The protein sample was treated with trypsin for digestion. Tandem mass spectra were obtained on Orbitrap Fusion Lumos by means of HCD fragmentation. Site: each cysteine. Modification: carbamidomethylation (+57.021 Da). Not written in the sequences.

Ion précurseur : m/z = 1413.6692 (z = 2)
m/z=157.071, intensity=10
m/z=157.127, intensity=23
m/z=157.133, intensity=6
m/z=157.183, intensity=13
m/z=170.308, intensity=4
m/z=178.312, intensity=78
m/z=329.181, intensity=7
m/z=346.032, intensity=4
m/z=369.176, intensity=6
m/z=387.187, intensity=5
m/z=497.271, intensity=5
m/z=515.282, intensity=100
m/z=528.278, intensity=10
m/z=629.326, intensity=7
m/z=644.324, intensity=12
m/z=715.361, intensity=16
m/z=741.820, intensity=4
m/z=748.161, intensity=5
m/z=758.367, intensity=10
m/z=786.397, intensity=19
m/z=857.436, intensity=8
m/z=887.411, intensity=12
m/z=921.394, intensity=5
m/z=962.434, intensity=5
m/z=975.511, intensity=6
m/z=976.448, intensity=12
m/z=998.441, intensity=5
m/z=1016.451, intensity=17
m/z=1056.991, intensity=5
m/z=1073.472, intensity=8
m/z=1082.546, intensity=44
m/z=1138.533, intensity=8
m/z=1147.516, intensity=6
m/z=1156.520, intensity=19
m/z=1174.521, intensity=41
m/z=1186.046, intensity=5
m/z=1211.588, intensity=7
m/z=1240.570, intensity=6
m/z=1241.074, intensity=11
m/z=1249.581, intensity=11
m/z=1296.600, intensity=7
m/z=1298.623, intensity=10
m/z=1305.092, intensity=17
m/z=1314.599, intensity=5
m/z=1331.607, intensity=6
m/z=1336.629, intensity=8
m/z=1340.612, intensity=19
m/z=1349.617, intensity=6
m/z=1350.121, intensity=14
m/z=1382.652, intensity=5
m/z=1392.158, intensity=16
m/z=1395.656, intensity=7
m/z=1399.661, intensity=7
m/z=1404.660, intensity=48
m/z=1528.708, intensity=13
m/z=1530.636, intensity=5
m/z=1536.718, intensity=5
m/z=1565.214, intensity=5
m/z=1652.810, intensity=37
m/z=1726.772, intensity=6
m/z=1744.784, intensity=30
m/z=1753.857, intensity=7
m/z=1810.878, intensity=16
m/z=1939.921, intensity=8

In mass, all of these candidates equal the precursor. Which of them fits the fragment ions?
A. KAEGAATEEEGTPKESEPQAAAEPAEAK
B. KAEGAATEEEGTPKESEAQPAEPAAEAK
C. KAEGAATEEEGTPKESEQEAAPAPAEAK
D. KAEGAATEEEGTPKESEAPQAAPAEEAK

Choice A (KAEGAATEEEGTPKESEPQAAAEPAEAK). In terms of matched b and y ions, the counts are 29 for A, 25 for B, 25 for C and 26 for D.

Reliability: 99%
Interpreted peaks: 329.181: b3; 369.176: b4-NH3; 497.271: y5-H2O; 515.282: y5; 528.278: b6; 629.326: b7; 644.324: y6; 715.361: y7; 758.367: b8; 786.397: y8; 857.436: y9; 887.411: b9; 976.448: b19-H2O 2+; 998.441: b10-H2O; 1016.451: b10; 1073.472: b11; 1082.546: y11; 1147.516: b23-H2O 2+; 1156.520: b23 2+; 1174.521: b12; 1211.588: y12; 1240.570: b25 2+; 1241.074: y25-NH3 2+; 1249.581: y25 2+; 1298.623: y13; 1305.092: b26 2+; 1331.607: b27-H2O 2+; 1340.612: b27 2+; 1349.617: y27 2+; 1350.121: y27 2+ 13C; 1382.652: b14-NH3; 1399.661: b14; 1404.660: precursor-H2O 2+; 1528.708: b15; 1652.810: y16; 1726.772: b17-H2O; 1744.784: b17; 1753.857: y17; 1810.878: y18; 1939.921: y19